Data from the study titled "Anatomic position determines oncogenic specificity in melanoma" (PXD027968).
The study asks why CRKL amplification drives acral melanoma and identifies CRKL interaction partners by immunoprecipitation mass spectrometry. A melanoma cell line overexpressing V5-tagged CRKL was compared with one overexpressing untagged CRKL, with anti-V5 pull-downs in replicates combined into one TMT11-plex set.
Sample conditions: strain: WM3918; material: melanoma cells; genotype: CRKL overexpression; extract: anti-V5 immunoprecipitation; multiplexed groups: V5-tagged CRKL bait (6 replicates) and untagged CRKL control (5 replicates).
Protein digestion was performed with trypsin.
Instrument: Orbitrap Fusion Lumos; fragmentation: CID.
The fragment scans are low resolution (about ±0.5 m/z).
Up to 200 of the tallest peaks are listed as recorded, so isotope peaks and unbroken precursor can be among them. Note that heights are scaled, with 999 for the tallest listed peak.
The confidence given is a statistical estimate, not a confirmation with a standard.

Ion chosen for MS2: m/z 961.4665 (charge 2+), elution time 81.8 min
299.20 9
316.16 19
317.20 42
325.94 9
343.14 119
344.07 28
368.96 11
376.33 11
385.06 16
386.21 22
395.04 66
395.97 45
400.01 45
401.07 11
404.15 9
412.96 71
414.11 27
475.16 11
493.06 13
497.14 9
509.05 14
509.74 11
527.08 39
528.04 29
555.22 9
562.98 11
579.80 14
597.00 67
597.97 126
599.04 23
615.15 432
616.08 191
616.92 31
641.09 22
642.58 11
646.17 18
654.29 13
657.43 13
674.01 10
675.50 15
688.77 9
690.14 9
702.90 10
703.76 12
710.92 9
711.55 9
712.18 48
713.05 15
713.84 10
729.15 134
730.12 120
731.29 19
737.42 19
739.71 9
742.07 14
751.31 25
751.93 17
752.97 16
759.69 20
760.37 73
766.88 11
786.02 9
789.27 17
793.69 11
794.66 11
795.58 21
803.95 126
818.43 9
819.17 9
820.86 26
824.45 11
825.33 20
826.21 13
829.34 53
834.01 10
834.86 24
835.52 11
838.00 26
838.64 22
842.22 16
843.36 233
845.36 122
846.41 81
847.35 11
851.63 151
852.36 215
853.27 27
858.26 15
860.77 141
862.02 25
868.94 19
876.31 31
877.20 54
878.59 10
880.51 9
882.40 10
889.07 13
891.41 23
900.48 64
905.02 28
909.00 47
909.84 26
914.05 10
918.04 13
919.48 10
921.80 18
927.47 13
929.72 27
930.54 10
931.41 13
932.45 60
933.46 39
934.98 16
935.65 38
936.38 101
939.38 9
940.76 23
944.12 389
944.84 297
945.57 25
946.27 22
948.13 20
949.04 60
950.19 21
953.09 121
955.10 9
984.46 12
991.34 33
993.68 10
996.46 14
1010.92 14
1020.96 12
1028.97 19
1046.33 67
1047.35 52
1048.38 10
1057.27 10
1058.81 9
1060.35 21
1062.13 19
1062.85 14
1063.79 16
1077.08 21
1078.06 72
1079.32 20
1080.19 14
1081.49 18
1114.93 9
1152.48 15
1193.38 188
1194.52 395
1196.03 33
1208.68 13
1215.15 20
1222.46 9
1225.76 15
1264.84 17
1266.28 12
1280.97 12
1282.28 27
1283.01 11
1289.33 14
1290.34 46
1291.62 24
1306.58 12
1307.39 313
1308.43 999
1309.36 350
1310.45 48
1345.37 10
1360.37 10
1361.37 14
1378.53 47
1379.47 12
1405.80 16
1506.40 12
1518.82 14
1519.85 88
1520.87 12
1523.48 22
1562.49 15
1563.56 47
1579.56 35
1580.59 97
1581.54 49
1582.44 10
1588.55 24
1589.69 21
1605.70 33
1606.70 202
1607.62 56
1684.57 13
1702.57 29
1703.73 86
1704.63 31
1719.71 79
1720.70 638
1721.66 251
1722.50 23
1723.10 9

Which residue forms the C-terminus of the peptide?
It is serine (S).

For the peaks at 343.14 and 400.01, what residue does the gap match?
A residue mass of 57.02, that of glycine (G), matches the observed gap of 56.87.

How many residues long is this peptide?
Number of residues: 17.

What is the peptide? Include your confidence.
[TMT6plex]-IGPGSGFSNFNPNSNPS
Confidence: 99%

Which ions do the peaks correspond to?
615.15 y(6), 1307.39 b(11), 616.08 y(6) iso1, 1193.38 b(10), 729.15 y(7), 845.36 b(7), 953.09 precursor-NH3(2+), 343.14 b(1), 846.41 b(7) iso1, 1719.71 b(15), 1046.33 b(9), 932.45 b(8), 1047.35 b(9) iso1, 712.18 y(7)-NH3, 400.01 b(2), 933.46 b(8) iso1, 1579.56 y(16), 1605.70 b(14), 876.31 y(8), 1588.55 b(14)-NH3, 1060.35 y(10)-NH3, 1589.69 b(14)-NH3 iso1, 713.05 y(7)-NH3 iso1, 401.07 b(2) iso1